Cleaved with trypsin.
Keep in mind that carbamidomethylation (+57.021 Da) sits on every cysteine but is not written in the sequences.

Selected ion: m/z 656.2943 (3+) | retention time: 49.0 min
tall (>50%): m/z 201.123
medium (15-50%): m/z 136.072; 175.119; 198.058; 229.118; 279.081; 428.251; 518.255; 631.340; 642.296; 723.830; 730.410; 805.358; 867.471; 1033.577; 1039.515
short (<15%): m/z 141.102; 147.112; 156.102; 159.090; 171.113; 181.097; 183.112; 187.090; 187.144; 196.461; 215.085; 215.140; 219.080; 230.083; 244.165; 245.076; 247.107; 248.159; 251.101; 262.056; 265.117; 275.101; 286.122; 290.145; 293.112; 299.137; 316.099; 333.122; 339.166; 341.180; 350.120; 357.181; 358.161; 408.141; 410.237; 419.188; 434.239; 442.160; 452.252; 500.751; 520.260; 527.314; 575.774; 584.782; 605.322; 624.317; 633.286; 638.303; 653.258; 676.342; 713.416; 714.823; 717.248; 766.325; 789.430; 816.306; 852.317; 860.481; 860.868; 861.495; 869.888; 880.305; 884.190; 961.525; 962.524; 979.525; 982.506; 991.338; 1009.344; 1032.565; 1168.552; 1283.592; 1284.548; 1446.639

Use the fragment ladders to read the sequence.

Precursor neutral mass is 1965.861 Da (m/z 656.2943, charge state 3+).

We read the y series from the C-terminus, starting from water plus a proton (19.018):
y1 175.119: +156.101 = R
y2 290.145: +115.026 = D
y3 419.188: +129.043 = E
y4 518.255: +99.067 = V
y5 631.340: +113.085 = L/I
y6 730.410: +99.070 = V
y7 867.471: +137.061 = H
y8 982.506: +115.035 = D
y9 1039.515: +57.009 = G
y10 1168.552: +129.037 = E
y11 1283.592: +115.040 = D
y12 1446.639: +163.047 = Y
MH+ exceeds the last y ion by 520.23, corresponding to an unresolved gap

b ladder, starting at 1.007 for a proton, read from the N-terminus:
b2 229.118: +228.111 = maybe D + L/I, or E + V, or M + P; order not shown
b3 358.161: +129.043 = E

b 358.161 plus y 1446.639 differs from the neutral mass plus two protons by 163.08 = Y

So far the sequence reads [gap 228.111]EYYDEGDHVLVEDR, with masses in place of the unread parts. I and L are not distinguished.

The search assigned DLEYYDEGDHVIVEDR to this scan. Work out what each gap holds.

Gap 228.111 -> DL (228.111)
The whole peptide comes to 1965.859 Da, against 1965.861 measured.

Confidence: secure, 99%
Ion assignments: 175.119 y1 +R | 290.145 y2 +D | 419.188 y3 +E | 518.255 y4 +V | 631.340 y5 +I | 730.410 y6 +V | 867.471 y7 +H | 434.239 y7(2+) | 982.506 y8 +D | 1039.515 y9 +G | 520.260 y9(2+) | 1168.552 y10 +E | 584.782 y10(2+) | 1283.592 y11 +D | 642.296 y11(2+) | 1446.639 y12 +Y | 723.830 y12(2+) | 805.358 y13(2+) +Y | 869.888 y14(2+) +E | 229.118 b2 +DL | 358.161 b3 +E | 575.774 y10-H2O(2+) | 633.286 y11-H2O(2+) | 714.823 y12-H2O(2+) | 860.868 y14-H2O(2+) | 201.123 a2 | 245.076 internal DE | 265.117 internal EY-CO | 275.101 internal EY-H2O | 293.112 internal EY | 408.141 internal YDE | 442.160 internal YYD
Probable co-eluting peptide: M(+15.99)MATFSVVPSPK, 2+, precursor 655.83. Ions: 147.112 y1 | 244.165 y2 | 279.081 b2 | 350.120 b3 | 428.251 y4 | 527.314 y5 | 713.416 y7 | 860.481 y8 | 1032.565 y10